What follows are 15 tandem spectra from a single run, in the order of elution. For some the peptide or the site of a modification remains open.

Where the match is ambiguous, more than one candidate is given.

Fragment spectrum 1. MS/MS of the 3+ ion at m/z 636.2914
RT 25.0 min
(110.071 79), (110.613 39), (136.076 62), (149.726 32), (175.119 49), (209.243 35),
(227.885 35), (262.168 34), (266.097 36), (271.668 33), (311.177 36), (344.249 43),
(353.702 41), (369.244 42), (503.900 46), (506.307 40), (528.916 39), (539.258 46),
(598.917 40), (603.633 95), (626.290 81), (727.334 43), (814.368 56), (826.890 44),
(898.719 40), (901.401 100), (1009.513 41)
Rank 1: (tmt)-RHNS(ph)TTSSTSSGGYR
P(correct): 90%
Competing matches: none close
Molecular formula: C70[13C]4H121N25[15N]O31P | Explained intensity: 55% | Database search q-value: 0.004 | Precursor neutral mass: 1905.852 Da
Ions assigned: imm(H) 110.07 | imm(Y) 136.08 | y1 175.12 | b2(2+) 262.17 | b4-H3PO4(2+) 353.70 | b2-NH3 506.31 | y5 539.26 | parent-H3PO4(3+) 603.63 | y6 626.29 | y7 727.33 | y8 814.37 | y9 901.40

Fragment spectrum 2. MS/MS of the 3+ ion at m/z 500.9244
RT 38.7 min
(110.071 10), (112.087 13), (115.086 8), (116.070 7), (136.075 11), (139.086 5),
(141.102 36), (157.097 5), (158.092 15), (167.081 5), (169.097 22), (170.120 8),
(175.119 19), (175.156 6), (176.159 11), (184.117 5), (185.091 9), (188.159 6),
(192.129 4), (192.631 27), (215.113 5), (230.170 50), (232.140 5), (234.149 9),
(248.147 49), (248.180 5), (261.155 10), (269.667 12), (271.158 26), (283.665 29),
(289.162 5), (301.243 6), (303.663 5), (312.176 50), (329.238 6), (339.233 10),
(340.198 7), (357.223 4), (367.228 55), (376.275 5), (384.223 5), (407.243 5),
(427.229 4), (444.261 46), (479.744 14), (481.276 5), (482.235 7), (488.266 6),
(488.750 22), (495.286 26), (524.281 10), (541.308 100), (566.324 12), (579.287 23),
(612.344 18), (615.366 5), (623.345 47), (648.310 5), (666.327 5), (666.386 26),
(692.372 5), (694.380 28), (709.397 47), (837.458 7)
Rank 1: (tmt)-HQAGAPAPSLS(ph)R
P(correct): 80%
Competing matches: (tmt)-HQAGAPAPS(ph)LSR - 15%
The doubt is over which residue is modified.
Precursor neutral mass: 1499.751 Da
Ions assigned for the leading candidate: imm(H) 110.07 | imm(R-NH3) 112.09 | int. AP-CO 141.10 | int. PS-CO 157.10 | y1-NH3 158.09 | int. PS-H2O 167.08 | int. AP 169.10 | y1 175.12 | b1(2+) 184.12 | int. PS 185.09 | whole tag 230.17 | b2(2+) 248.15 | y5-H3PO4(2+) 271.16 | b3(2+) 283.67 | b4-NH3(2+) 303.66 | b4(2+) 312.18 | a1 339.23 | y3-H3PO4 357.22 | b1 367.23 | b2 495.29 | y5-H3PO4 541.31 | b3 566.32 | y6-H3PO4 612.34 | b4 623.35 | a5 666.39 | b5 694.38 | y7-H3PO4 709.40 | y9-H3PO4 837.46

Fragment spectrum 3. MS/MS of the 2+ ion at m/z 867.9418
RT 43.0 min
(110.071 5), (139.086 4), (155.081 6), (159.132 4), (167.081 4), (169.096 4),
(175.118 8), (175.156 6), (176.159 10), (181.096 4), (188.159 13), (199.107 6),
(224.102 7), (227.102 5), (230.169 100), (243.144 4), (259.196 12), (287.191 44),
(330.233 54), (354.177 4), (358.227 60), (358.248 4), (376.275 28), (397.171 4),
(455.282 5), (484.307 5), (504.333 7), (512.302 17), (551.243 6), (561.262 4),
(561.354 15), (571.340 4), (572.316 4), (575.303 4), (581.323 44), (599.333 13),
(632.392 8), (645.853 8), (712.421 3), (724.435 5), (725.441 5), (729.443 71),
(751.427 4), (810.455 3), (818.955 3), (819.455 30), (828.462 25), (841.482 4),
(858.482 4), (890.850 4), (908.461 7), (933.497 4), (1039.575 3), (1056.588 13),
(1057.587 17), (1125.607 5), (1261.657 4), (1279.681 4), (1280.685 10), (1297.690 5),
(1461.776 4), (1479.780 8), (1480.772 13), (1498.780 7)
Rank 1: (tmt)-GAPGS(ph)PTEPAGQK(tmt)
P(correct): 90%
Competing matches: (tmt)-GAPGSPT(ph)EPAGQK(tmt) - 5%
The doubt is over which residue is modified.
Molecular formula: C66[13C]8H122N17[15N]2O26P | Explained intensity: 66% | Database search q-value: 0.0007 | Precursor neutral mass: 1733.869 Da
Ions assigned for the leading candidate: int. PG 155.08 | int. AP 169.10 | int. PT-H2O 181.10 | int. PT 199.11 | int. EP 227.10 | whole tag 230.17 | a1 259.20 | b1 287.19 | a2 330.23 | int. PAGQ 354.18 | b2 358.23 | y1 376.28 | b3 455.28 | a4 484.31 | y2 504.33 | b4 512.30 | y3 561.35 | b5-H3PO4 581.32 | y4 632.39 | y5-NH3 712.42 | y5 729.44 | parent-H3PO4(2+) 818.96 | y6 858.48 | b8-H3PO4 908.46 | y8 1056.59 | y9-H3PO4 1125.61 | y11-H3PO4 1279.68

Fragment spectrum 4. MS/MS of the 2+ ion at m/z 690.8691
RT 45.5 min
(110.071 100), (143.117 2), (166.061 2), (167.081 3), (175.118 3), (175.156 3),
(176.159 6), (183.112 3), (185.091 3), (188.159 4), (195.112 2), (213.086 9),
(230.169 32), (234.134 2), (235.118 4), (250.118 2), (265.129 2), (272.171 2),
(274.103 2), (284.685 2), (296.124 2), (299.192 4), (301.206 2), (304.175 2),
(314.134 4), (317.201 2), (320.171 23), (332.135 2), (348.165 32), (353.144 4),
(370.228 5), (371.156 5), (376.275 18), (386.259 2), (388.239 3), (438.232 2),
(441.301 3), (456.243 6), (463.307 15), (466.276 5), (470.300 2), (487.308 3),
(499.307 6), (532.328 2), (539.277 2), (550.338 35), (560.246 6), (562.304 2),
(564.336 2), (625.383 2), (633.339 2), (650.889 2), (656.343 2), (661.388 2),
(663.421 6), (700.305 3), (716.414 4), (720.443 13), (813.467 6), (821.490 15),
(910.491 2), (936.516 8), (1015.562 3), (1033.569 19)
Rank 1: (tmt)-SS(ph)PHLSSK(tmt)
P(correct): 95%
Competing matches: (tmt)-S(ph)SPHLSSK(tmt) - 5%
The doubt is over which residue is modified.
Molecular formula: C51[13C]8H100N13[15N]2O20P | Explained intensity: 45% | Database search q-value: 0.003 | Precursor neutral mass: 1379.724 Da
Ions assigned for the leading candidate: imm(H) 110.07 | whole tag 230.17 | b1 317.20 | y1 376.28 | y2 463.31 | y3-H2O 532.33 | y3 550.34 | y4 663.42 | b4-H2O 700.31

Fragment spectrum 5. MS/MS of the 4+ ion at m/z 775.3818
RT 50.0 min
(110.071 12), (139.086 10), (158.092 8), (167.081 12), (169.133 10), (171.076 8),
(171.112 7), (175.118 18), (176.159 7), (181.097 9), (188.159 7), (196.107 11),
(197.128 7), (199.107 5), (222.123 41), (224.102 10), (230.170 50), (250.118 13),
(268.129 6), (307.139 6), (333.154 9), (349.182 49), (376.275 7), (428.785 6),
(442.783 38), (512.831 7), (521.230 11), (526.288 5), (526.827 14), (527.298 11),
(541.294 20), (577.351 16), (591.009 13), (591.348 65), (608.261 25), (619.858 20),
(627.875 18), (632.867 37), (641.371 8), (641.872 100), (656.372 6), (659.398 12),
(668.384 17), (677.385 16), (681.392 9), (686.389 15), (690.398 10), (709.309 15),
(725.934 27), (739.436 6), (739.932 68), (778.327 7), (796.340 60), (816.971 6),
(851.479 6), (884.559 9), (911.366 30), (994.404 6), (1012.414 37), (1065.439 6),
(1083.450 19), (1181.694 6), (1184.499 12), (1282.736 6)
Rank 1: (tmt)-PAEK(tmt)PAETPVATS(ph)PTATDSTSGDSSR
P(correct): 55%
Competing matches: (tmt)-PAEK(tmt)PAETPVAT(ph)SPTATDSTSGDSSR - 40%
The doubt is over which residue is modified.
Precursor neutral mass: 3097.498 Da
Ions assigned for the leading candidate: y1-NH3 158.09 | int. PV-CO 169.13 | int. VA 171.11 | y1 175.12 | int. TP-H2O 181.10 | int. PV 197.13 | int. TP 199.11 | whole tag 230.17 | y3 349.18 | b4(2+) 442.78 | y5 521.23 | b6(2+) 526.83 | b3 527.30 | b7(2+) 591.35 | y6 608.26 | b8-H2O(2+) 632.87 | b8(2+) 641.87 | b9-H2O(2+) 681.39 | b9(2+) 690.40 | y7 709.31 | b10(2+) 739.93 | y8-H2O 778.33 | y8 796.34 | b12-H2O(2+) 816.97 | b4 884.56 | y9 911.37 | y10-H2O 994.40 | y10 1012.41 | y11-H2O 1065.44 | y11 1083.45 | b7 1181.69 | y12 1184.50 | b8 1282.74

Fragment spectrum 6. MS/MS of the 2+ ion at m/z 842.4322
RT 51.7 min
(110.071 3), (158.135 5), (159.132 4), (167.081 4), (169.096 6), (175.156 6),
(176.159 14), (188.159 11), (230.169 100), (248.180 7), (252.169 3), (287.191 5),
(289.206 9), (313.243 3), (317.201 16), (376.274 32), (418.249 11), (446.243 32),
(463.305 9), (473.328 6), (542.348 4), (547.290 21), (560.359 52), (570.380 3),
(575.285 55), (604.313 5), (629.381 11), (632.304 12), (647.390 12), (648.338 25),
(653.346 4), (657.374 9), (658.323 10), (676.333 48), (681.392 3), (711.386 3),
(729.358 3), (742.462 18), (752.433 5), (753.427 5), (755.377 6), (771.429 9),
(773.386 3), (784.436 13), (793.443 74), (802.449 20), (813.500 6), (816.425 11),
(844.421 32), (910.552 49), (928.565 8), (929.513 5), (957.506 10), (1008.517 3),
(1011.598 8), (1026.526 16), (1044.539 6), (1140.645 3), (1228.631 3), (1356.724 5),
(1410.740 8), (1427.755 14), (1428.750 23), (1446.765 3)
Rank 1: (tmt)-SEETPAIS(ph)PSK(tmt)
P(correct): 99%
Competing matches: none close
Molecular formula: C64[13C]8H121N14[15N]2O27P | Explained intensity: 73% | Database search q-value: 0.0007 | Precursor neutral mass: 1682.850 Da
Ions assigned: int. PA 169.10 | whole tag 230.17 | a1 289.21 | b1 317.20 | y1 376.27 | a2 418.25 | b2 446.24 | y2 463.31 | y3-H2O 542.35 | a3 547.29 | y3 560.36 | b3 575.29 | y4-H3PO4 629.38 | a4 648.34 | b4-H2O 658.32 | b4 676.33 | y5-H3PO4 742.46 | b5-H2O 755.38 | b5 773.39 | parent-H3PO4(2+) 793.44 | y6-H3PO4 813.50 | a6 816.43 | b6 844.42 | y7-H3PO4 910.55 | a7 929.51 | b7 957.51 | y8-H3PO4 1011.60 | b8-H3PO4 1026.53 | y9-H3PO4 1140.65

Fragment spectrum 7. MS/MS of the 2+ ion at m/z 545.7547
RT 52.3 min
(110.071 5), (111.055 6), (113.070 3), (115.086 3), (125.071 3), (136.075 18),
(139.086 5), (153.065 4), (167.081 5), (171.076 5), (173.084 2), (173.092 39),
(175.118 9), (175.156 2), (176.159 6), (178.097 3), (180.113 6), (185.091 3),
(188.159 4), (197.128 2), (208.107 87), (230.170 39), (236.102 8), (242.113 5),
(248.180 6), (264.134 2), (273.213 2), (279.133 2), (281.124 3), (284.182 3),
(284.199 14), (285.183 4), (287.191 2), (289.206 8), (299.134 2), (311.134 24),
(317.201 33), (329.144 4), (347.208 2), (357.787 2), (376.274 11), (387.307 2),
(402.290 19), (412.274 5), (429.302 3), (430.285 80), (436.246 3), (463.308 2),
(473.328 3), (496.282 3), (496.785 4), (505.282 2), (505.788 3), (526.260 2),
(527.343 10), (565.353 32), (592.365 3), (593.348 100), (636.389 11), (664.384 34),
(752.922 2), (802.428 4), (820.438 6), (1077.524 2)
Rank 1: (tmt)-SLYASS(ph)PG
P(correct): 95%
Competing matches: none close
Molecular formula: C42[13C]4H73N9[15N]O18P | Explained intensity: 59% | Precursor neutral mass: 1089.495 Da
Ions assigned: imm(Y) 136.08 | y2 173.09 | whole tag 230.17 | y3-H3PO4 242.11 | a1 289.21 | b1 317.20 | y4-H3PO4 329.14 | a2 402.29 | b2-H2O 412.27 | b2 430.29 | a3 565.35 | b3 593.35 | a4 636.39 | b4 664.38 | b6-H3PO4 820.44

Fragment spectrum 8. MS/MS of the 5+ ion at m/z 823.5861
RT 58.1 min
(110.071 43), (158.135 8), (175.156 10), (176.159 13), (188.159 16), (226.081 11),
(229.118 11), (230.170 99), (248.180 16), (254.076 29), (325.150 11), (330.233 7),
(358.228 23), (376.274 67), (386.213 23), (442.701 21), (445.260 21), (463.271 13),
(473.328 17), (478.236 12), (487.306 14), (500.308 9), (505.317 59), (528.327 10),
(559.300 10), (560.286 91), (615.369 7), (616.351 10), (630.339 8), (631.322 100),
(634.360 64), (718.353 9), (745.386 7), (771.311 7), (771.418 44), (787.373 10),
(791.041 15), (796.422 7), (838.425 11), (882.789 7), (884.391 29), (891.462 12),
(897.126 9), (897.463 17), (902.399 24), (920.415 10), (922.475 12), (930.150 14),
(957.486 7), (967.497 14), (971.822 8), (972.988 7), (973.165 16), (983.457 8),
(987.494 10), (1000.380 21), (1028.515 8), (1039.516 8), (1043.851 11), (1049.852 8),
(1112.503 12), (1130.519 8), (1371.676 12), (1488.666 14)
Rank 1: (tmt)-QSN(deam)AS(ph)S(ph)DVEVEEK(tmt)ETSVSK(tmt)EDTDHEEK(tmt)
P(correct): 40%
Competing matches: (tmt)-QSNASSDVEVEEK(tmt)ET(ph)S(ph)VSK(tmt)EDTDHEEK(tmt) as its M+1 isotope - 20%; (tmt)-QSNAS(ph)SDVEVEEK(tmt)ETS(ph)VSK(tmt)EDTDHEEK(tmt) as its M+1 isotope - 5%; other - 35%
Precursor neutral mass: 4112.894 Da
Ions assigned for the leading candidate: imm(H) 110.07 | int. VE 229.12 | whole tag 230.17 | a1 330.23 | b1 358.23 | y1 376.27 | y4(2+) 386.21 | b2 445.26 | y2-H2O 487.31 | y2 505.32 | b3 560.29 | y3-H2O 616.35 | b4 631.32 | y3 634.36 | int. EEK(tmt)E 745.39 | y4 771.42 | y10(2+) 838.43 | y12-H2O(2+) 922.48 | y13-H2O(2+) 972.99 | y6 987.49

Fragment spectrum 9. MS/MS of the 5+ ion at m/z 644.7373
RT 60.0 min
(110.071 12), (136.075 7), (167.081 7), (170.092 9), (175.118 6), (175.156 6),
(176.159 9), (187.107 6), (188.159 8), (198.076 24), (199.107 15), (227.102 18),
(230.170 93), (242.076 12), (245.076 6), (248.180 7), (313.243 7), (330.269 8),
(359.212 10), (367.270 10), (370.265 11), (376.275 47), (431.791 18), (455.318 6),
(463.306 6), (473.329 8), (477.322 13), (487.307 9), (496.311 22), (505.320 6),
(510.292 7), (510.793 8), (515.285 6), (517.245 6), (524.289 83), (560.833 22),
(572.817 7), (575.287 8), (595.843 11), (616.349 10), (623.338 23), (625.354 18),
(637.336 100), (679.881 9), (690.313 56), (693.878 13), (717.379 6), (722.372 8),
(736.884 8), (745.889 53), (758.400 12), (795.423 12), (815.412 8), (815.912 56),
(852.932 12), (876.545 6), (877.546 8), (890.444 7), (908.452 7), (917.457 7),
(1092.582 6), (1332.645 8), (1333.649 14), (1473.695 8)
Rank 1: (tmt)-ESEDK(tmt)PEIEDVGS(-h2o)DEEEEK(tmt)K(tmt)
P(correct): 80%
Competing matches: (tmt)-ESEDK(tmt)PEIEDVGSD(-h2o)EEEEK(tmt)K(tmt) - 5%; other - 15%
The doubt is over which residue is modified.
Precursor neutral mass: 3218.650 Da
Ions assigned for the leading candidate: int. PE-CO 199.11 | int. PE 227.10 | whole tag 230.17 | int. GS(-h2o)D 242.08 | int. ED 245.08 | b1 359.21 | y2(2+) 367.27 | y1 376.28 | y3(2+) 431.79 | int. K(tmt)P 455.32 | y4-H2O(2+) 487.31 | y4(2+) 496.31 | b5-H2O(2+) 515.29 | b5(2+) 524.29 | y5(2+) 560.83 | b6(2+) 572.82 | b3 575.29 | y6-H2O(2+) 616.35 | y6(2+) 625.35 | b7(2+) 637.34 | b4 690.31 | b8(2+) 693.88 | y8(2+) 717.38 | y9-H2O(2+) 736.88 | y9(2+) 745.89 | b9(2+) 758.40 | y10(2+) 795.42 | b10(2+) 815.91 | y11(2+) 852.93 | y12-H2O(2+) 908.45 | y12(2+) 917.46

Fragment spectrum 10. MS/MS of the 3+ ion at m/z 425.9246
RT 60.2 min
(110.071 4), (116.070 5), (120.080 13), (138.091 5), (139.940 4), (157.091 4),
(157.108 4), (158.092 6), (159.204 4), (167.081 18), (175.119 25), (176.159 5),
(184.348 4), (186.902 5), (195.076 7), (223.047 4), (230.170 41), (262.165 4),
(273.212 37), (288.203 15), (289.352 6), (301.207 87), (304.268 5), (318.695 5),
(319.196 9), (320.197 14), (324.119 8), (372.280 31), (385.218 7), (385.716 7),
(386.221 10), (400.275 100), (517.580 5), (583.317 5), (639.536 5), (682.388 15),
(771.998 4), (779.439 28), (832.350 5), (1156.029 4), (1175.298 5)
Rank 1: (tmt)-AVPPVS(-h2o)PELR
P(correct): 80%
Competing matches: (tmt)-AVPPVSPE(-h2o)LR - 5%; other - 15%
The doubt is over which residue is modified.
Precursor neutral mass: 1274.752 Da
Ions assigned for the leading candidate: y1-H2O 157.11 | y1-NH3 158.09 | int. S(-h2o)P 167.08 | y1 175.12 | whole tag 230.17 | a1 273.21 | y2 288.20 | b1 301.21 | a2 372.28 | b2 400.28 | y5 583.32 | y6 682.39 | y7 779.44

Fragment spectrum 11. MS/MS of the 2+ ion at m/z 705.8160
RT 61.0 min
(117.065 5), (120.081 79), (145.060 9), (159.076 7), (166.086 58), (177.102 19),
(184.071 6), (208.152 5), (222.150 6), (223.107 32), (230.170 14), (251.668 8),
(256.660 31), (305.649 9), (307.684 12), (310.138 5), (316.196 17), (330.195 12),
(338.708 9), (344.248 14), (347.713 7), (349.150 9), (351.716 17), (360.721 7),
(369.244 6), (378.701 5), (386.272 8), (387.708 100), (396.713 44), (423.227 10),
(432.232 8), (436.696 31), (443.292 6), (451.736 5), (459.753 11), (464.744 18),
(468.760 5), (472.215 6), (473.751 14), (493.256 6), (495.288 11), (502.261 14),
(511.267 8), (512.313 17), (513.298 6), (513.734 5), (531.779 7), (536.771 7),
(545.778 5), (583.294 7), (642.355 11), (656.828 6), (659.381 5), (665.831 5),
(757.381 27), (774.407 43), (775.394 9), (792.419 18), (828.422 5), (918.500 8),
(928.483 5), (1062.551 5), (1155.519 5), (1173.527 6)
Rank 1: (tmt)-RGS(ph)FDATGSGF
P(correct): 99%
Competing matches: none close
Molecular formula: C55[13C]4H89N15[15N]O22P | Explained intensity: 53% | Precursor neutral mass: 1409.617 Da
Ions assigned: int. GS-CO 117.07 | imm(F) 120.08 | int. GS 145.06 | int. TG 159.08 | y1 166.09 | y2 223.11 | whole tag 230.17 | y3 310.14 | y4-H2O 349.15 | b1 386.27 | b5-H3PO4(2+) 387.71 | b6-H3PO4(2+) 423.23 | b5(2+) 436.70 | b2 443.29 | b6(2+) 472.22 | b7-H3PO4(2+) 473.75 | b8-H3PO4(2+) 502.26 | b3-H3PO4 512.31 | b7-H2O(2+) 513.73 | b9-H3PO4(2+) 545.78 | parent-H3PO4(2+) 656.83 | b4-H3PO4 659.38 | b5-H3PO4 774.41

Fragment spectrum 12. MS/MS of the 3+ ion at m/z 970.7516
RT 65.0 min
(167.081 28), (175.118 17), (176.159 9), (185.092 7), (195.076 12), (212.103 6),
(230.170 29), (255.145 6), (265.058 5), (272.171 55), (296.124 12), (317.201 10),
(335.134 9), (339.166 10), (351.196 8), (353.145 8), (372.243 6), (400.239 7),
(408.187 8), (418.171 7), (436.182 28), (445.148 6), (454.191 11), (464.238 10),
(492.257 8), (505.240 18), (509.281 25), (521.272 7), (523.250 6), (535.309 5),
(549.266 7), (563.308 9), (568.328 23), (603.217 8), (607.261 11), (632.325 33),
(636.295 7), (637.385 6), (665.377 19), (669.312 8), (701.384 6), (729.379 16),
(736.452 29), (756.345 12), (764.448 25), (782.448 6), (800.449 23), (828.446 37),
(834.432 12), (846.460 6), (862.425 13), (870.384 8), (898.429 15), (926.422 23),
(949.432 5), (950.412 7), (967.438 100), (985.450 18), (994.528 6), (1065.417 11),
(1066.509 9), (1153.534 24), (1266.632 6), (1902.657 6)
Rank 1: (tmt)-SM(ox)VS(ph)PVPS(ph)PTGTISVPNSC(cam)PAS(ph)PR
P(correct): 65%
Competing matches: (tmt)-SM(ox)VS(ph)PVPSPTGT(ph)ISVPNSC(cam)PAS(ph)PR - 15%; (tmt)-SM(ox)VS(ph)PVPSPT(ph)GTISVPNSC(cam)PAS(ph)PR - 15%
The doubt is over which residue is modified.
Precursor neutral mass: 2909.233 Da
Ions assigned for the leading candidate: y1 175.12 | int. PN 212.10 | whole tag 230.17 | y2-NH3 255.15 | int. S(ph)P 265.06 | y2 272.17 | b1 317.20 | b2-CH4SO 400.24 | b2 464.24 | y5-H3PO4 509.28 | a3 535.31 | b3 563.31 | y5 607.26 | b4-H3PO4 632.33 | y6-H3PO4 669.31 | b5-H3PO4 729.38 | y7-H3PO4 756.35 | b6-H3PO4 828.45 | b6-CH4SO 862.43 | y8-H3PO4 870.38 | a6 898.43 | b6 926.42 | y9-H3PO4 967.44 | y9 1065.42 | y10-H3PO4 1066.51 | y11-H3PO4 1153.53 | y12-H3PO4 1266.63

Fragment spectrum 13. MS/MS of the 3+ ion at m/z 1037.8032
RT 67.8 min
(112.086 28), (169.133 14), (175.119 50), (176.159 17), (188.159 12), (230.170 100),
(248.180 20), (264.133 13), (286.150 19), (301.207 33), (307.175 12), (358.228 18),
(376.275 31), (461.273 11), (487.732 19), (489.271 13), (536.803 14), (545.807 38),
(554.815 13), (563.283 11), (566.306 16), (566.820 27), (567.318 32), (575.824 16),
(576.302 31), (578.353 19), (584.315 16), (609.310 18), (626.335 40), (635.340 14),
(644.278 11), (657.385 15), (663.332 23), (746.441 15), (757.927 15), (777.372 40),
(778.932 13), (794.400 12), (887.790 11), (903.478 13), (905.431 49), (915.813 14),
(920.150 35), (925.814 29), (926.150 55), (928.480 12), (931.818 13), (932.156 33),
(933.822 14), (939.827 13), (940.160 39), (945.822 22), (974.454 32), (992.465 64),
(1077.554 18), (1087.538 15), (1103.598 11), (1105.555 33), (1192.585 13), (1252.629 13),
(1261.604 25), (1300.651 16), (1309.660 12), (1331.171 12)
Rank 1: (tmt)-AGMSSNQSISS(ph)PVLDAVPRT(ph)PS(ph)RER
P(correct): 80%
Competing matches: other - 20%
Precursor neutral mass: 3110.388 Da
Ions assigned: imm(R-NH3) 112.09 | y1 175.12 | whole tag 230.17 | y2-H2O 286.15 | b1 301.21 | b2 358.23 | a3 461.27 | b3 489.27 | b4 576.30 | y5-H3PO4 626.34 | a5 635.34 | b5 663.33 | b6 777.37 | b7 905.43 | b8-H2O 974.45 | b8 992.47 | a9 1077.55 | b9-H2O 1087.54 | b9 1105.56 | b10 1192.59 | b11-H3PO4 1261.60

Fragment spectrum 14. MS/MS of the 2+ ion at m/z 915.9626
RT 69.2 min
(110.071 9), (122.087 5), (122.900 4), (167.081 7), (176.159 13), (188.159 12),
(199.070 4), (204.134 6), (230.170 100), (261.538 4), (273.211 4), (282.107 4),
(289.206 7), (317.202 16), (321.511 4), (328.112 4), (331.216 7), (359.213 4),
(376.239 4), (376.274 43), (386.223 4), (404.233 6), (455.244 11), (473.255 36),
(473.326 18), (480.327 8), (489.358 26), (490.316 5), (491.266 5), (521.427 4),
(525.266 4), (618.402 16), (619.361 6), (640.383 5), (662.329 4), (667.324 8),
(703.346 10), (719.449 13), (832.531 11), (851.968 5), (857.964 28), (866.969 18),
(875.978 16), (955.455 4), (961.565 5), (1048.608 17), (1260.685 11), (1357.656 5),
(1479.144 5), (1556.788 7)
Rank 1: (tmt)-SSS(ph)PDSEITELK(tmt)
P(correct): 90%
Competing matches: (tmt)-SSSPDS(ph)EITELK(tmt) - 10%
The doubt is over which residue is modified.
Molecular formula: C69[13C]8H130N15[15N]2O31P | Explained intensity: 58% | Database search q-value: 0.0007 | Precursor neutral mass: 1829.911 Da
Ions assigned for the leading candidate: whole tag 230.17 | a1 289.21 | b1 317.20 | a2 376.24 | y1 376.27 | b2-H2O 386.22 | b2 404.23 | b3-H3PO4 473.26 | y2 489.36 | y3 618.40 | y4 719.45 | y5 832.53 | parent-H3PO4(2+) 866.97 | y6 961.57 | y7 1048.61 | y9 1260.69 | b11-H3PO4 1357.66

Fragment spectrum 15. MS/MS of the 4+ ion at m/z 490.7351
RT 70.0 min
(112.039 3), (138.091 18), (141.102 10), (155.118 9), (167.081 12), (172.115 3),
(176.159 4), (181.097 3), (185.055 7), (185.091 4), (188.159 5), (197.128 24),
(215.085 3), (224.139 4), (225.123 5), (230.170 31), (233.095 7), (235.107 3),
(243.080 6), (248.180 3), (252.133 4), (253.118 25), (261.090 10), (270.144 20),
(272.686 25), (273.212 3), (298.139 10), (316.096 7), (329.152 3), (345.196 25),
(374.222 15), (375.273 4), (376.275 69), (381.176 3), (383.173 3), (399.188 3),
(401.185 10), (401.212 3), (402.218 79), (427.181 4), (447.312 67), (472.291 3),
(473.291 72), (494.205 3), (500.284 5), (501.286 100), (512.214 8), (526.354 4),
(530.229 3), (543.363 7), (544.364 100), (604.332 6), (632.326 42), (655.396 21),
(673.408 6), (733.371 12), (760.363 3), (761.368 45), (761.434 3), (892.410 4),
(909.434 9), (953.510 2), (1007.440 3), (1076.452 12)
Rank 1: (tmt)-DGVMEMN(deam)S(ph)IEPAK(tmt)
P(correct): 90%
Competing matches: none close
Molecular formula: C74[13C]8H137N16[15N]2O30PS2 | Explained intensity: 75% | Precursor neutral mass: 1958.911 Da
Ions assigned: whole tag 230.17 | int. ME-CO 233.10 | int. ME-H2O 243.08 | int. ME 261.09 | y3(2+) 272.69 | int. EPA 298.14 | b1 345.20 | a2 374.22 | y1 376.28 | b2 402.22 | y2 447.31 | a3 473.29 | b3 501.29 | y3-H2O 526.35 | y3 544.36 | a4 604.33 | b4 632.33 | y4-H2O 655.40 | y4 673.41 | a5 733.37 | b5 761.37 | b6 892.41 | b7 1007.44 | b8-H3PO4 1076.45

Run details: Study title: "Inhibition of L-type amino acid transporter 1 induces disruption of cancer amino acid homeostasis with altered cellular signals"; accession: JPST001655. Organism: Homo sapiens. Sample details: material: biliary tract cancer cells; strain: KKU-055; time: 30 min; extract: Fe(III)-IMAC phosphopeptide enrichment. Digest: trypsin. The mass spectrometer was Q Exactive.